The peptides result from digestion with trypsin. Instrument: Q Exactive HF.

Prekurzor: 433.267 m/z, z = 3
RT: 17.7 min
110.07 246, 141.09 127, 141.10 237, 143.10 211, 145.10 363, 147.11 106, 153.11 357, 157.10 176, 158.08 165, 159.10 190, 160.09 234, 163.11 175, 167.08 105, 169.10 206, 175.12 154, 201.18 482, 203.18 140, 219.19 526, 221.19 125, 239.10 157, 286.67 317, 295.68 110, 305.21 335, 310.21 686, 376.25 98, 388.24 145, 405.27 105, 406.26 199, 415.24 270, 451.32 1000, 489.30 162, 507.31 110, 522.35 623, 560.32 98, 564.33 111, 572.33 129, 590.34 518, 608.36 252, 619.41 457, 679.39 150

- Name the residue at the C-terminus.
  Lysine, symbol K.

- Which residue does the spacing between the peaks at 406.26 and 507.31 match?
  The spacing of 101.05 matches threonine (T), whose residue mass is 101.05.

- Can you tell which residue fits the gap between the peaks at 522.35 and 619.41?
  Difference 97.06, in line with proline (P) (residue mass 97.05).

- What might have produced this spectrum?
  (itraq8)-TTTAPAK(itraq8), 99%

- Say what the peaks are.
  451.32,y1
522.35,y2
619.41,y3
310.21,y3++
406.26,b1
507.31,b2
608.36,b3
679.39,b4
489.30,b2-H2O
590.34,b3-H2O
141.10,internal-AP-CO
169.10,internal-AP
305.21,tag ion

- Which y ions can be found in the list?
  y1, y2 and y3.

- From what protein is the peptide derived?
  Elongation factor 1-delta protein (C7M84_015318, A0A3R7LWV0), residues 200 to 206.